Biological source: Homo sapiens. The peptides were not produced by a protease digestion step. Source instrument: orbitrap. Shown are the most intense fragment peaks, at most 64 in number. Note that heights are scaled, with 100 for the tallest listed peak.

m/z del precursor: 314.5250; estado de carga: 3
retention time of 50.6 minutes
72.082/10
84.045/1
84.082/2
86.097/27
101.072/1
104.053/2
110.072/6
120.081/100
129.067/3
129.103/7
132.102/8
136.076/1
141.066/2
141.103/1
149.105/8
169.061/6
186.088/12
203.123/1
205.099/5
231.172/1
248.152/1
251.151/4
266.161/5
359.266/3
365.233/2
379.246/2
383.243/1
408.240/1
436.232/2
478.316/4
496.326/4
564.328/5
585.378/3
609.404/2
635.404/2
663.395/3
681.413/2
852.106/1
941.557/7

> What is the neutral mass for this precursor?
Computed: 940.553 Da. Method: (m/z − 1.00728) × 3.

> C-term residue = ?
Leucine or isoleucine, i.e. L/I.

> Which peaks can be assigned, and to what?
120.081 [imm(F)], 86.097 [imm(L/I)], 186.088 [internal GQ], 72.082 [imm(V)], 132.102 [y1], 941.557 [parent], 110.072 [imm(H)], 266.161 [internal HK], 205.099 [b2], 496.326 [y4], 478.316 [y4-18], 251.151 [internal LH], 359.266 [y3], 84.082 [imm(K-17)], 609.404 [y5], 379.246 [internal LHK], 436.232 [internal GQLH], 365.233 [internal HKV], 101.072 [imm(Q)], 84.045 [imm(Q-17)], 231.172 [y2]

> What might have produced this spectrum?
FGQLHKVL [0.99]